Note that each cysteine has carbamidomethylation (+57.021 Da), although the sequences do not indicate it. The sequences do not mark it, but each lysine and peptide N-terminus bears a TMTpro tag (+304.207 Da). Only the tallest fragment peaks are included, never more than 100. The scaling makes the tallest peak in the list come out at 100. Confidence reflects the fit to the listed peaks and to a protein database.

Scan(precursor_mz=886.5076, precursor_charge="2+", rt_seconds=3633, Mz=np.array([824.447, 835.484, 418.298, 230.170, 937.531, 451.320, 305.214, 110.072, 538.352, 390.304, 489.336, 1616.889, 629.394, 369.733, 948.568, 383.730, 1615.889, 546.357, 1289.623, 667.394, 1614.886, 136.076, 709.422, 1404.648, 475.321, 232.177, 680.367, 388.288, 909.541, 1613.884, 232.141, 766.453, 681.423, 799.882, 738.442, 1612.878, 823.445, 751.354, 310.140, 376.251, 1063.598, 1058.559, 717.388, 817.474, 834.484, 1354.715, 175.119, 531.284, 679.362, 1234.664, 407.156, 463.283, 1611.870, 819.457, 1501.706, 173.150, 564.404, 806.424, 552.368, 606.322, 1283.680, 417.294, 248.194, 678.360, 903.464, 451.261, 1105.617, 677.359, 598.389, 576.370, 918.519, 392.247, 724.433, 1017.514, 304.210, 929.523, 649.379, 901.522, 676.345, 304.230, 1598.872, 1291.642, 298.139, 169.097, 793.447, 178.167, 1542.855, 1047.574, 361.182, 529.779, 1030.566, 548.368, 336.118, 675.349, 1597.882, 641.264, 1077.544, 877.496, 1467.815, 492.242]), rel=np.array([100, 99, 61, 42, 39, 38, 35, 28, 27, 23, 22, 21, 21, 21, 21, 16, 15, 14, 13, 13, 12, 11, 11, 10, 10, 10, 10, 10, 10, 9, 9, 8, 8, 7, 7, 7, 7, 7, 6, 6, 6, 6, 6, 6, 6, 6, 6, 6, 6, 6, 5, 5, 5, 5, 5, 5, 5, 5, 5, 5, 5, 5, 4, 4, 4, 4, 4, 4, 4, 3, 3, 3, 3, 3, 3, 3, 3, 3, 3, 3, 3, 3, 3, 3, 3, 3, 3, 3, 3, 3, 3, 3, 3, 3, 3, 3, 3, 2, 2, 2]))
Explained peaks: 824.45 b5 | 835.48 y5 | 418.30 b1 | 937.53 b6 | 451.32 y1 | 305.21 whole tag | 538.35 y2 | 390.30 a1 | 489.34 b2 | 948.57 y6 | 546.36 b3 | 667.39 y3 | 136.08 imm Y | 709.42 b4 | 909.54 a6 | 681.42 a4 | 1063.60 y7 | 817.47 y5-18 | 1354.72 y10 | 1234.66 b9 | 407.16 internal AGYD | 1283.68 y9 | 1105.62 b8 | 649.38 y3-18 | 298.14 internal PAE | 169.10 internal PA | 336.12 internal GYD | 877.50 precursor-18^2+
Assignment: LAGYDIPAESK
Confidence: 0.99
Other contenders: n/a
Mods: only the fixed ones | Calculated monoisotopic mass: 1771.0013 Da | Explained intensity: 54% | Bonds covered: 9 of 10 | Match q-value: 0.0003 | Precursor neutral mass: 1771.001 Da | Order taken from the database: P7-A8

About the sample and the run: The biological source of the sample is Arabidopsis thaliana. Experimental condition: material: seedlings; medium: MS solid medium. Cleaved with trypsin. Spectra were recorded on Q Exactive HF using HCD fragmentation.